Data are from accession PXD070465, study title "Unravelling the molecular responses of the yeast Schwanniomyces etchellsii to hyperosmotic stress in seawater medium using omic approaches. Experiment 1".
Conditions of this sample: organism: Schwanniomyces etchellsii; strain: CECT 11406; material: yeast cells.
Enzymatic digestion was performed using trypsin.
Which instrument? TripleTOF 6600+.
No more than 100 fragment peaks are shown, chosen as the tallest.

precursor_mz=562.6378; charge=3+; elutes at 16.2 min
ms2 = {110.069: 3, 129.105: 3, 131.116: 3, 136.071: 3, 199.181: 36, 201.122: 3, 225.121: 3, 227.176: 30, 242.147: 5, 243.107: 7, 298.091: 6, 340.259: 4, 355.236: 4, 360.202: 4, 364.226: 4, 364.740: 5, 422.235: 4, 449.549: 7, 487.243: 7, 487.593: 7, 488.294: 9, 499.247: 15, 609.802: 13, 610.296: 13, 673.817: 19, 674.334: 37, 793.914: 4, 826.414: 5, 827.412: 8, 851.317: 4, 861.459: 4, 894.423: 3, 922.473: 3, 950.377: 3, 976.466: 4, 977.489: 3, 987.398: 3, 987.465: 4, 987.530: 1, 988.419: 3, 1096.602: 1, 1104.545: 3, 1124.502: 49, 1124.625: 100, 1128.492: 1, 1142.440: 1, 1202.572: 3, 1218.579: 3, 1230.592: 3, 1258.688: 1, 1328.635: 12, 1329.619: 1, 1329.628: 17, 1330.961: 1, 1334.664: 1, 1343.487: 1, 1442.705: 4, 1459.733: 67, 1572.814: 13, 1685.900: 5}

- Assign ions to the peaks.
  199.181 = a2 | 227.176 = b2 | 340.259 = b3 | 355.236 = int. LIQ | 360.202 = y3 | 488.294 = y4 | 609.802 = y10^2 | 861.459 = y7 | 1104.545 = y9 | 1218.579 = y10 | 1328.635 = y11-H2O | 1329.619 = y11-NH3 | 1329.628 = y11-H2O isotope | 1442.705 = y12-NH3 | 1459.733 = y12 | 1572.814 = y13 | 1685.900 = p

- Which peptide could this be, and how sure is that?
  LLIQNQDEMIKQGR
How sure: 99%

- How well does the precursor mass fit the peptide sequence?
  The expected m/z is 562.6383, making the error -0.9 ppm.